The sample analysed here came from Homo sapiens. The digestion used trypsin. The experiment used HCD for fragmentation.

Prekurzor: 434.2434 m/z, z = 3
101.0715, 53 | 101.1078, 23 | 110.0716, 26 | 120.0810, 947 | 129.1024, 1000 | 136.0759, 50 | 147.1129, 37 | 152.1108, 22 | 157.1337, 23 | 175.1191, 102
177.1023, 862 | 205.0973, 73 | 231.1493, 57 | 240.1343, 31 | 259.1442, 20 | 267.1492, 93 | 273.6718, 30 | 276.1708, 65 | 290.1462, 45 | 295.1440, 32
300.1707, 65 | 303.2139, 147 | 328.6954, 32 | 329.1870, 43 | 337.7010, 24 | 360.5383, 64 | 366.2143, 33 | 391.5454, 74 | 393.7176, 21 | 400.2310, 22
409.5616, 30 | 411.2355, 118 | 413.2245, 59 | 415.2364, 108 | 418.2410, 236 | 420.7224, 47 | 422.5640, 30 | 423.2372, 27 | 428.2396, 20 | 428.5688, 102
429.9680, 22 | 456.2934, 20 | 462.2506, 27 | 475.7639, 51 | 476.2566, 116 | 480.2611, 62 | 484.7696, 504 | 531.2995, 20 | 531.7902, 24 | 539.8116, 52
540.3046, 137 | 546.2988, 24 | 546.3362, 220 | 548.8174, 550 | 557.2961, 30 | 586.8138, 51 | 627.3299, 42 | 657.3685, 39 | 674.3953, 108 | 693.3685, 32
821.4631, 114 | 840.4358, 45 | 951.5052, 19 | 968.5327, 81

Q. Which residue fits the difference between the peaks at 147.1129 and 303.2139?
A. Gap 156.1010: arginine (R), residue mass 156.1011.

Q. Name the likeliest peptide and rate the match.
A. GFKFFQKDRK - 0.99

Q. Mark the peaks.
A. y1-H2O (129.10) | Imm-F (120.08) | a2 (177.10) | y8^2+ (548.82) | y7^2+ (484.77) | y3 (418.24) | y4 (546.34) | y2 (303.21) | y8-NH3^2+ (540.30) | y6^2+ (411.24) | y7-NH3^2+ (476.26) | y6 (821.46) | y5 (674.40) | y9^3+ (415.24) | precursor-NH3^3+ (428.57) | internal FF-CO (267.15) | y7 (968.53) | b2 (205.10) | internal FK (276.17) | b4 (480.26) | Imm-Q (101.07) | y8-H2O^2+ (539.81) | y7-H2O^2+ (475.76) | y5-NH3^2+ (329.19) | b5 (627.33) | y5-NH3 (657.37) | y1 (147.11) | y8^3+ (366.21) | internal FF (295.14) | y5-H2O^2+ (328.70) | y4^2+ (273.67) | b4-H2O (462.25) | internal FKF (423.24) | y5^2+ (337.70) | Imm-K (101.11) | y3-H2O (400.23) | y2^2+ (152.11) | precursor-H2O^3+ (428.24) | y7-NH3 (951.51)